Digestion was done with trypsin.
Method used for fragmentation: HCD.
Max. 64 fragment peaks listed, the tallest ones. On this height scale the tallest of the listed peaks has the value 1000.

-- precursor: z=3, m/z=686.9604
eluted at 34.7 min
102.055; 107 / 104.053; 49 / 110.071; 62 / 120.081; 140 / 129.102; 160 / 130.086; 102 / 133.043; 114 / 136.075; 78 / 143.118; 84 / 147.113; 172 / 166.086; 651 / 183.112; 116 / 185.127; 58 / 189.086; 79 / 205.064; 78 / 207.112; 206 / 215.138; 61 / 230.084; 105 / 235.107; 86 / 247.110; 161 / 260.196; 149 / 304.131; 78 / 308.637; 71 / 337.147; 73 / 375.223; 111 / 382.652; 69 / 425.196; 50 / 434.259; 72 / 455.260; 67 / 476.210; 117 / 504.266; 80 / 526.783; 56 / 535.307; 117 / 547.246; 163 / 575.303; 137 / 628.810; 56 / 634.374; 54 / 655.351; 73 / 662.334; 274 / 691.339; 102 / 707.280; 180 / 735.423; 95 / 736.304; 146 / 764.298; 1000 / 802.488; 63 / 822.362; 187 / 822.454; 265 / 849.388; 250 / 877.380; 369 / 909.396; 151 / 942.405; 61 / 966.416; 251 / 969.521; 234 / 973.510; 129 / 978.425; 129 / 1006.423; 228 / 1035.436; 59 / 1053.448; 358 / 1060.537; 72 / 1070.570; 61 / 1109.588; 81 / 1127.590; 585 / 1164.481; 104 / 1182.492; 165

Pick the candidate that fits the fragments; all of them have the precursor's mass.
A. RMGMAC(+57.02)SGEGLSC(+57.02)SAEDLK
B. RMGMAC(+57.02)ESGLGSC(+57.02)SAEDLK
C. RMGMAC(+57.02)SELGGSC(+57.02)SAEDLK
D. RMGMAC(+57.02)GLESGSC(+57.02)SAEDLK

RMGMAC(+57.02)GLESGSC(+57.02)SAEDLK, listed as D. The b and y ion matches total 11 for A, 12 for B, 12 for C and 18 for D.

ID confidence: 0.99
Annotation: imm(E) (102.06), imm(M) (104.05), y(1)-H2O+ (129.10), y(1)-NH3+ (130.09), imm(C(cam)) (133.04), y(1)+ (147.11), y(2)+ (260.20), y(3)+ (375.22), b(7)++ (382.65), b(4)+ (476.21), y(4)+ (504.27), b(5)+ (547.25), y(5)+ (575.30), y(6)+ (662.33), b(6)+ (707.28), a(7)+ (736.30), b(7)+ (764.30), y(7)+ (822.36), a(8)+ (849.39), b(8)+ (877.38), y(8)+ (909.40), y(9)+ (966.42), a(9)+ (978.43), b(9)+ (1006.42), y(10)-H2O+ (1035.44), y(10)+ (1053.45), y(11)-H2O+ (1164.48), y(11)+ (1182.49)
Likely co-fragmented peptide: VM(+15.99)GTFSTVTSTVK/2 at m/z 687.35, with b(2)+ (247.11), b(3)+ (304.13), y(4)+ (434.26), y(5)+ (535.31), y(6)+ (634.37), y(7)+ (735.42), y(8)+ (822.45), y(9)+ (969.52), y(10)+ (1070.57), y(11)+ (1127.59)